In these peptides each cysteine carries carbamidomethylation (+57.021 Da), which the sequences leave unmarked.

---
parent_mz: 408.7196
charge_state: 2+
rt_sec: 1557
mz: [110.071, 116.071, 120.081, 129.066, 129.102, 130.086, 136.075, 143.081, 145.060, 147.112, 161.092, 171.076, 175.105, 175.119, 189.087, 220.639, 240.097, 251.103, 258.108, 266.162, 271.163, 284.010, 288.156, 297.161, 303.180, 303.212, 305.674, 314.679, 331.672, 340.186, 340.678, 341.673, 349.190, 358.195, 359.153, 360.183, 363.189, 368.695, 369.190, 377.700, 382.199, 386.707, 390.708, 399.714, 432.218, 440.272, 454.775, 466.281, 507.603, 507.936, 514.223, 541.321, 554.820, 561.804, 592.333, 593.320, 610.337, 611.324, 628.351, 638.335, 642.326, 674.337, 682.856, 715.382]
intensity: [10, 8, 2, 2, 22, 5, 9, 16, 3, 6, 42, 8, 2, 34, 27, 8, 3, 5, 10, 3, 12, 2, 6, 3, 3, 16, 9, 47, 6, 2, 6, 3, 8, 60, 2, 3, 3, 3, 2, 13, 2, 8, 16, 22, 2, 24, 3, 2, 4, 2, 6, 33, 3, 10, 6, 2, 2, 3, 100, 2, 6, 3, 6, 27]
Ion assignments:
| m/z | ion |
|---|---|
| 628.351 | y5 |
| 358.195 | y6^2+ |
| 314.679 | y5^2+ |
| 161.092 | a2 |
| 175.119 | y1 |
| 541.321 | y4 |
| 715.382 | y6 |
| 189.087 | b2 |
| 440.272 | y3 |
| 399.714 | parent-18^2+ |
| 303.212 | y2 |
| 271.163 | y4^2+ |
| 258.108 | b3-18 |
| 110.071 | Imm-H |
| 305.674 | y5-18^2+ |
| 349.190 | y6-18^2+ |
| 171.076 | b2-18 |
| 642.326 | b6 |
| 514.223 | b5 |
| 611.324 | y5-17 |
| 266.162 | int(HK) |
| 610.337 | y5-18 |
| 359.153 | b4-18 |
ID: TSSTHKR
How sure: 0.99
Theoretical neutral mass: 815.4250 Da
Matched intensity: 70%
Bond coverage: 6 of 6
Order taken from the database: none

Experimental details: The sample was obtained from Homo sapiens. The experiment used HCD for fragmentation.